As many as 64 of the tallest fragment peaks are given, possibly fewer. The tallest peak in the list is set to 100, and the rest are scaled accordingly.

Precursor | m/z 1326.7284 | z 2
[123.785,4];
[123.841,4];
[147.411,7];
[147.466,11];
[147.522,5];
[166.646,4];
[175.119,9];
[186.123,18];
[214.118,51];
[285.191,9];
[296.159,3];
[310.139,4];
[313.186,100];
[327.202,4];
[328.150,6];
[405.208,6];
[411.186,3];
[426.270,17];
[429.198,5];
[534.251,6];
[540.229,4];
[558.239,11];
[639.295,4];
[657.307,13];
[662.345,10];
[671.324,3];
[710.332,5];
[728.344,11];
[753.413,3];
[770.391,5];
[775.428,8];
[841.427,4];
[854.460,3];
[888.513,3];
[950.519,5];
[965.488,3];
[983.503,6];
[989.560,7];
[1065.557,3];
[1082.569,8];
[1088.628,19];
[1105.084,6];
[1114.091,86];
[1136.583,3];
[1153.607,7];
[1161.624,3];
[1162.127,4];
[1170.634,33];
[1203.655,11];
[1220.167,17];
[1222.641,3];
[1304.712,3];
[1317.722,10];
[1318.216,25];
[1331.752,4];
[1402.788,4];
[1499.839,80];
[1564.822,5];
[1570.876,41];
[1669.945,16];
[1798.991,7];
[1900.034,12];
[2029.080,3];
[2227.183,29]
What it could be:
1. NVVLPTETEVAPAKDVTLLKETER | 99%
Matched intensity: 90%
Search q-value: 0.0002
Measured neutral mass: 2651.442 Da
Peak labels:
[123.785,4] <?>;
[123.841,4] <?>;
[147.411,7] <?>;
[147.466,11] <?>;
[147.522,5] <?>;
[166.646,4] <?>;
[175.119,9] <y1>;
[186.123,18] <a2>;
[214.118,51] <b2>;
[285.191,9] <a3>;
[296.159,3] <b3-NH3>;
[310.139,4] <int. PTE-H2O>;
[313.186,100] <b3>;
[327.202,4] <?>;
[328.150,6] <int. PTE>;
[405.208,6] <y3>;
[411.186,3] <?>;
[426.270,17] <b4>;
[429.198,5] <int. PTET>;
[534.251,6] <y4>;
[540.229,4] <?>;
[558.239,11] <int. PTETE>;
[639.295,4] <?>;
[657.307,13] <int. PTETEV>;
[662.345,10] <y5>;
[671.324,3] <?>;
[710.332,5] <?>;
[728.344,11] <?>;
[753.413,3] <b7>;
[770.391,5] <?>;
[775.428,8] <y6>;
[841.427,4] <?>;
[854.460,3] <b8>;
[888.513,3] <y7>;
[950.519,5] <y17++>;
[965.488,3] <b9-H2O>;
[983.503,6] <b9>;
[989.560,7] <y8>;
[1065.557,3] <y19++>;
[1082.569,8] <b10>;
[1088.628,19] <y9>;
[1105.084,6] <y20-H2O++>;
[1114.091,86] <y20++>;
[1136.583,3] <b11-NH3>;
[1153.607,7] <b11>;
[1161.624,3] <y21-H2O++>;
[1162.127,4] <y21-NH3++>;
[1170.634,33] <y21++>;
[1203.655,11] <y10>;
[1220.167,17] <y22++>;
[1222.641,3] <?>;
[1304.712,3] <?>;
[1317.722,10] <parent-H2O++>;
[1318.216,25] <parent-NH3++>;
[1331.752,4] <y11>;
[1402.788,4] <y12>;
[1499.839,80] <y13>;
[1564.822,5] <b15>;
[1570.876,41] <y14>;
[1669.945,16] <y15>;
[1798.991,7] <y16>;
[1900.034,12] <y17>;
[2029.080,3] <y18>;
[2227.183,29] <y20>

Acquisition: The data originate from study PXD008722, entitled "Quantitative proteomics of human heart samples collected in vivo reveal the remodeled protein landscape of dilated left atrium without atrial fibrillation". In terms of species, the sample is from Homo sapiens. Experimental condition: material: right atrium biopsy; clinical group: mitral valve regurgitation; fraction: 11. The protein sample was treated with trypsin for digestion. Spectra were recorded on Q Exactive using HCD fragmentation.